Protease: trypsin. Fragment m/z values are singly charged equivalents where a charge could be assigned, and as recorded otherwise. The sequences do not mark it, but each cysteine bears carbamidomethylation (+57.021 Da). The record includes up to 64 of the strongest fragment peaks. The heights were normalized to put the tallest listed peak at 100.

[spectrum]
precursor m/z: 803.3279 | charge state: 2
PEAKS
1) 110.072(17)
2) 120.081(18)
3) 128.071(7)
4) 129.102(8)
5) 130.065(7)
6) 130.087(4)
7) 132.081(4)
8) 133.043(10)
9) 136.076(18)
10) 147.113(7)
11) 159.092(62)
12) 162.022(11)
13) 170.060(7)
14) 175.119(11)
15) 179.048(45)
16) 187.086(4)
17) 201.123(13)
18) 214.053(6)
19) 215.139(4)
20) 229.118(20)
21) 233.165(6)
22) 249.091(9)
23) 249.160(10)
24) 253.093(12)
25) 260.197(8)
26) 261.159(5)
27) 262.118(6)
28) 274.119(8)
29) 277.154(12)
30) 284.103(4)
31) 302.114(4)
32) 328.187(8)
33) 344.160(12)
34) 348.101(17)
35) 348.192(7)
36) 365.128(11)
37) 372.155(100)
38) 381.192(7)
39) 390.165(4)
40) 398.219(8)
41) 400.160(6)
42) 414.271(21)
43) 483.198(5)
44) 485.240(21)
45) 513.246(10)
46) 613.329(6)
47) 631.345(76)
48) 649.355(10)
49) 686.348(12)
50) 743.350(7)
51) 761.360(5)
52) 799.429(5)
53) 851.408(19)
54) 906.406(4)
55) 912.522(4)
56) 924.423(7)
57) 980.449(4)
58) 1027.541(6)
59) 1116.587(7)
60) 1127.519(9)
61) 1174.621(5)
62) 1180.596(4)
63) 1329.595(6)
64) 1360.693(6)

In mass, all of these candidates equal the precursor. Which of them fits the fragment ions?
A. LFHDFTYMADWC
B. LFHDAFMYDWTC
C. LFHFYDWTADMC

The answer is LFHDFTYMADWC, option A. Matched b and y ion counts: 7 for A, 4 for B and 3 for C.

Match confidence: near certain, 99%
Labelled peaks: 110.072 immonium H; 120.081 immonium F; 133.043 immonium C(cam); 136.076 immonium Y; 159.092 immonium W; 179.048 y1; 233.165 a2; 261.159 b2; 365.128 y2; 398.219 b3; 400.160 int FHD; 513.246 b4; 743.350 b6-H2O; 761.360 b6; 906.406 b7-H2O; 924.423 b7